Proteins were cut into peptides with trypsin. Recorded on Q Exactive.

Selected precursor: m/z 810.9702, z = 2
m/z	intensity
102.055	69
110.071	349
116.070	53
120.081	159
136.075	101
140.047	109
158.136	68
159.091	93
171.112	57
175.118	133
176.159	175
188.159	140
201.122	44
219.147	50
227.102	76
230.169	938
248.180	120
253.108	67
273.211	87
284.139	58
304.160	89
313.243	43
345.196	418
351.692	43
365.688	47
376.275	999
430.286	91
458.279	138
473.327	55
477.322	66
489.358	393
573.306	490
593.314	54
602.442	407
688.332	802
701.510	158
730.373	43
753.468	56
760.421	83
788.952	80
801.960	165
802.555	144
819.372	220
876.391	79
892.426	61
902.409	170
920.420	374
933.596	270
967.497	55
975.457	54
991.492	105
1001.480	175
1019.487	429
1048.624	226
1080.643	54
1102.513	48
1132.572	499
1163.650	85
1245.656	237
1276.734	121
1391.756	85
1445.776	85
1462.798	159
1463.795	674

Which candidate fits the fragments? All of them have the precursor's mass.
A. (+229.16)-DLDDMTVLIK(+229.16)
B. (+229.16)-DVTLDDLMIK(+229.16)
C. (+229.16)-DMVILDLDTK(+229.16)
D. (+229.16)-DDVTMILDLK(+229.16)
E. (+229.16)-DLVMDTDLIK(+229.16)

A = (+229.16)-DLDDMTVLIK(+229.16). Number of matched b and y ions: 18 for A, 6 for B, 5 for C, 6 for D and 10 for E.

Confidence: 0.99
Annotation:
y1+	376.275
cleaved tag	230.169
b4+	688.332
b8+	1132.572
b3+	573.306
b7+	1019.487
b1+	345.196
y3+	602.442
y2+	489.358
b6+	920.420
y6+	933.596
b9+	1245.656
y7+	1048.624
b5+	819.372
b7-H2O+	1001.480
b6-H2O+	902.409
parent-H2O++	801.960
y4+	701.510
y5+	802.555
b2+	458.279
y9+	1276.734
a7+	991.492
a2+	430.286
y8+	1163.650
a6+	892.426
int. TV	201.122